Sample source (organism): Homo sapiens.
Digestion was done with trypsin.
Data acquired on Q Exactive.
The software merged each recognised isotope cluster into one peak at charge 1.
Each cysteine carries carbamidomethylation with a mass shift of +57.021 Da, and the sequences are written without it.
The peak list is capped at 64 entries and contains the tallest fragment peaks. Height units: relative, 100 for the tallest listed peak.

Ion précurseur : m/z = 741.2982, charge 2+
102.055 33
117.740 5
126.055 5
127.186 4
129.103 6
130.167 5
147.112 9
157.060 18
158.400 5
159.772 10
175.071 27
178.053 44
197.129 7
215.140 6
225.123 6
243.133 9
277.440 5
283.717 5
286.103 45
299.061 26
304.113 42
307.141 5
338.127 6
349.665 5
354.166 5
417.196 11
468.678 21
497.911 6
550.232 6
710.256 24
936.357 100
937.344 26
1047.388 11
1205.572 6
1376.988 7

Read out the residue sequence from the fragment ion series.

With m/z 741.2982 and charge 2+, the precursor has a neutral mass of 1480.582 Da.

For the y series, read from the C-terminus and start from water plus a proton (19.018):
y1 147.112: +128.094 = K
y2 307.141: +160.029 = C(+57.02)
y4 550.232: +243.091 = possibly D + Q, or E + N, or G + W
y5 710.256: +160.024 = C(+57.02)
y7 936.357: +226.101 = possibly E + P
Intact peptide (MH+) less the final y ion: 545.23 = unidentified residues

b ions: N-terminus first, starting mass one proton (1.007):
b2 175.071: +174.064 = perhaps S + S
b3 304.113: +129.042 = E
b4 417.196: +113.083 = L/I
b(n) 1047.388: +630.192 = unidentified residues
Last b ion to MH+ minus water: 416.19 = unidentified residues

From b 417.196, y 936.357 and the neutral mass: 129.04 = E
From b 1047.388, y 550.232 and the neutral mass: 115.02 = D
From b 1047.388, y 307.141 and the neutral mass: 128.07 = Q

Together the steps give [174.064]ELE[226.101]CDQCK, with each open stretch written as its mass. I and L are not distinguished.

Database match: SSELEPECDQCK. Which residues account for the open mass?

SS weighs 174.064, for the gap of 174.064.
PE weighs 226.095, for the gap of 226.101.
Its calculated mass is 1480.581 Da, and the precursor gives 1480.582.

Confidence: 0.99
Ions assigned:
mz,ion
102.055,E immonium
129.103,y1-H2O
147.112,y1
157.060,b2-H2O
175.071,b2
215.140,int. EL-CO
225.123,int. EL-H2O
243.133,int. EL
286.103,b3-H2O
304.113,b3
307.141,y2
417.196,b4
468.678,y7²⁺
550.232,y4
710.256,y5
936.357,y7
1047.388,b9